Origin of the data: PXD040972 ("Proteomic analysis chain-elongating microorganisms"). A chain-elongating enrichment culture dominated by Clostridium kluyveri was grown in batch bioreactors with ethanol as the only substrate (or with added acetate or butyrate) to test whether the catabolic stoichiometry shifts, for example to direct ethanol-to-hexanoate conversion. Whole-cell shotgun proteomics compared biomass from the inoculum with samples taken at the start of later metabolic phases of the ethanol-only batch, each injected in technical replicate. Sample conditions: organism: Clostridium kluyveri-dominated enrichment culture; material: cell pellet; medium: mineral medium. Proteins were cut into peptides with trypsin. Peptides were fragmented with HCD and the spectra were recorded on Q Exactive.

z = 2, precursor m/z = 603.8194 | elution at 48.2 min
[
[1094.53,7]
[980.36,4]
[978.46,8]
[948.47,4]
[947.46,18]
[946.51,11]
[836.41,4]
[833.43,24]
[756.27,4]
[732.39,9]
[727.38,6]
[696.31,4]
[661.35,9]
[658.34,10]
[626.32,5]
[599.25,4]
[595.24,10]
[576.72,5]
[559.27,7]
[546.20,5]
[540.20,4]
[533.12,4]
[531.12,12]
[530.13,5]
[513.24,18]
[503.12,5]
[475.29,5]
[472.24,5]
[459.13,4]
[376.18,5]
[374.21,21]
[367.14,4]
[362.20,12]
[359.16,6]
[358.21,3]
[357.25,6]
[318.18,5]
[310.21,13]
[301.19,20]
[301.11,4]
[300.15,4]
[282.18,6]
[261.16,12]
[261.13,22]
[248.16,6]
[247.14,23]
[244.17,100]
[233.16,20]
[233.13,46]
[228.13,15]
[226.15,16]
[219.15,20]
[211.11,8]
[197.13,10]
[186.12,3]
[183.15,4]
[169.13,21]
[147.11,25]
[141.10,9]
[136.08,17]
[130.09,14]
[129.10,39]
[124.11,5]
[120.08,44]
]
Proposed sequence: M[+15.9949]LITAGEITNK
P(correct): 90%
Not ruled out: none close
Modified residues: oxidation on M1 | Monoisotopic mass: 1205.6326 Da | Error: -6.9 ppm | Measured neutral mass: 1205.624 Da | Order not shown by the fragments: M1-L2, G6-E7
Peaks accounted for:
ion	m/z
y1	147.11
y2	261.16
y3	362.20
y4	475.29
y6	661.35
y7	732.39
y8	833.43
y9	946.51
b2	261.13
b3	374.21
y1-H2O	129.10
y1-NH3	130.09
b2-CH4SO	197.13
b3-CH4SO	310.21
a2	233.13
int. GEI	300.15
int. TAGE	359.16